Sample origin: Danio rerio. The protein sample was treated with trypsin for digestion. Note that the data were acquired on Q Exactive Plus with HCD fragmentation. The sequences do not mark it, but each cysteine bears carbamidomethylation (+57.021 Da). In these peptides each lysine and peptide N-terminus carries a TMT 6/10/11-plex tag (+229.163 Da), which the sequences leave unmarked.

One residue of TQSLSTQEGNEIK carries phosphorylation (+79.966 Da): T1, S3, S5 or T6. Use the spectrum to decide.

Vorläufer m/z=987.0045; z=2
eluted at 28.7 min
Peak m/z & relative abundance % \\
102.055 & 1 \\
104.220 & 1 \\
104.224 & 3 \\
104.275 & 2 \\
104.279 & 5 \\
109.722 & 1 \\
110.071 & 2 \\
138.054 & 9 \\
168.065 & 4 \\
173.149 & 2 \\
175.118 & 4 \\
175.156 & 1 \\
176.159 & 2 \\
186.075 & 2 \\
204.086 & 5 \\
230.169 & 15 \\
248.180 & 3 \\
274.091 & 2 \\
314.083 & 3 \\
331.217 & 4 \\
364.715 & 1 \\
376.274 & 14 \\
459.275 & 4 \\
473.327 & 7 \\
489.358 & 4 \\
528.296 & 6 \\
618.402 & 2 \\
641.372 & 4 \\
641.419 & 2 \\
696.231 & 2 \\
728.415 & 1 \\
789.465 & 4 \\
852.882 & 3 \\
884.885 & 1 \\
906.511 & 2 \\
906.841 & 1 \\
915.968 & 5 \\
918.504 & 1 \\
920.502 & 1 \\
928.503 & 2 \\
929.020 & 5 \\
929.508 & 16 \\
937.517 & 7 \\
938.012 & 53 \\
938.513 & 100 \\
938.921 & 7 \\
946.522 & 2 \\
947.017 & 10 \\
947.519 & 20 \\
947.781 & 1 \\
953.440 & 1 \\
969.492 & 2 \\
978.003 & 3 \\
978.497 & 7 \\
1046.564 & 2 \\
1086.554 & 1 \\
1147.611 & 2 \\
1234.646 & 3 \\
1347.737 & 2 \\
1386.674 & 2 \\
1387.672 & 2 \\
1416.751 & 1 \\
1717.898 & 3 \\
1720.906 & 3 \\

The site is S3: TQS(+79.97)LSTQEGNEIK. Take b1 at 331.217 and b2 at 459.275: this evidence fits S3 and not T1. The observation of y9 at 1234.646 and y10 at 1347.737 is consistent with S3 and inconsistent with S5. S3, not T6, is consistent with y8 at 1147.611, y9 at 1234.646 and y10 at 1347.737.

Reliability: 99%
Annotation:
102.055 → imm(E)
230.169 → intact tag
331.217 → b1
376.274 → y1
459.275 → b2
489.358 → y2
528.296 → b3-H3PO4
618.402 → y3
728.415 → b5-H3PO4
789.465 → y5
918.504 → y6
938.012 → precursor-H3PO4^2
938.513 → precursor-H3PO4^2 M+1
978.003 → precursor-H2O^2
1046.564 → y7
1086.554 → b8-H3PO4
1147.611 → y8
1234.646 → y9
1347.737 → y10
1386.674 → b11-H3PO4
1387.672 → b11-H3PO4 M+1
1416.751 → y11-H3PO4